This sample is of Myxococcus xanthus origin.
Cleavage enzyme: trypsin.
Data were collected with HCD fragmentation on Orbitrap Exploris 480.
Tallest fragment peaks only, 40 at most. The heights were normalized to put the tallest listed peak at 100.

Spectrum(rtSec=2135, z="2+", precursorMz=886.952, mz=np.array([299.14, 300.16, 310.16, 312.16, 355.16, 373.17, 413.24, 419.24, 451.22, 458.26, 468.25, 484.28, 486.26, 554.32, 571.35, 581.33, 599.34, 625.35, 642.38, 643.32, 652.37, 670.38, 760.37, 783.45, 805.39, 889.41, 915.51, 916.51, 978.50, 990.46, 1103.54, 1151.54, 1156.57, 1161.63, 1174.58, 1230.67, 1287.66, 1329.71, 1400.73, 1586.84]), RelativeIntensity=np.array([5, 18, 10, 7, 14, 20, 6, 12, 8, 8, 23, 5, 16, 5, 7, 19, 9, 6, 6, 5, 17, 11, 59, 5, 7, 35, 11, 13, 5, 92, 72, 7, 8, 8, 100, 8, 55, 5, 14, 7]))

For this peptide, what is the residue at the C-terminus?
Arginine (R)

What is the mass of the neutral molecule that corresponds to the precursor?
1771.889 Da, which is the difference m/z − 1.00728 multiplied by 2.

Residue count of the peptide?
Number of residues: 16.

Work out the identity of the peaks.
300.16 GEL internal | 355.16 b4-H2O | 373.17 b4 | 413.24 GELL internal | 419.24 y3 | 458.26 a5 | 468.25 b5-H2O | 486.26 b5 | 571.35 a6 | 581.33 b6-H2O | 599.34 b6 | 642.38 a7 | 652.37 b7-H2O | 670.38 b7 | 760.37 y6 | 783.45 b8 | 889.41 y7 | 990.46 y8 | 1103.54 y9 | 1156.57 y10-H2O | 1174.58 y10 | 1287.66 y11

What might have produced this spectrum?
- SVGELLALTEPEDLMR, 0.90

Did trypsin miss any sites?
None.

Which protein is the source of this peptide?
ATP-dependent Clp protease ATP-binding subunit ClpX (clpX, A0AAE6G8E1), residues 287 to 302.